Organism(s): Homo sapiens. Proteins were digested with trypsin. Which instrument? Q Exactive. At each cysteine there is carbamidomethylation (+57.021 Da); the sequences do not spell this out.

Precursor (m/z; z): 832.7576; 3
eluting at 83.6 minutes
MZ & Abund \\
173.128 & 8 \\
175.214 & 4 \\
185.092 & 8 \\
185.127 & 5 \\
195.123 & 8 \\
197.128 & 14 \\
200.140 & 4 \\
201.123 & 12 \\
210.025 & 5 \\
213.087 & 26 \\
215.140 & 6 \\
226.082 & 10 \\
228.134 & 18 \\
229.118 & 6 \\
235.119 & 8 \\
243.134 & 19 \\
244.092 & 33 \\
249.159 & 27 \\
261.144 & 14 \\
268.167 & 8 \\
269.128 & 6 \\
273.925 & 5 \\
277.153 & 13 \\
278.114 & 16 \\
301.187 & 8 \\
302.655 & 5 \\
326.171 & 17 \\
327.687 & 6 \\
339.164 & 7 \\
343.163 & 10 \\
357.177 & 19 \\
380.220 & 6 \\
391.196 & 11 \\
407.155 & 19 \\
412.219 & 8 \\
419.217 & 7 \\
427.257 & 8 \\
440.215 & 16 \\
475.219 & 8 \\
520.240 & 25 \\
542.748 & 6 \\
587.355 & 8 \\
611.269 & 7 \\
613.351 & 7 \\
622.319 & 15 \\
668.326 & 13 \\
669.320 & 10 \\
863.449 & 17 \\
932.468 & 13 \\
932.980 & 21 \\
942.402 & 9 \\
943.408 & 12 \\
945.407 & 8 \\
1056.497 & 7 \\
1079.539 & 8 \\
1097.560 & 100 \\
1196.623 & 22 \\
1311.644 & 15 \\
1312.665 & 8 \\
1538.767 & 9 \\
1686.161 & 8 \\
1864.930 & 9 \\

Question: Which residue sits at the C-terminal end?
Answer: Arginine (R).

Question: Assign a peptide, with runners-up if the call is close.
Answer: IYNEIPDINLDVPHSYSVLER(+10), 99%

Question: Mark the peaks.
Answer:
mz,ion
185.127,y1
249.159,a2
277.153,b2
326.171,int(IPD)
339.164,int(NEI-18)
357.177,int(NEI)
391.196,b3
407.155,int(YNE)
427.257,y3
440.215,int(PDIN)
520.240,b4
613.351,y5
668.326,int(PDINLD)
863.449,y7
932.468,y16^2+
1079.539,y9-18
1097.560,y9
1196.623,y10
1311.644,y11
1538.767,y13

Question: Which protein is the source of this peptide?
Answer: Programmed cell death protein 4 (PDCD4, Q53EL6), residues 408 to 428.

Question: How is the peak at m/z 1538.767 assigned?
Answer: The signal at m/z 1538.767 is annotated y13: the last 13 residues (NLDVPHSYSVLER), charge 1+.

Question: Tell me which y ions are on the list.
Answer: y1, y3, y5, y7, y9, y10, y11, y13 and y16.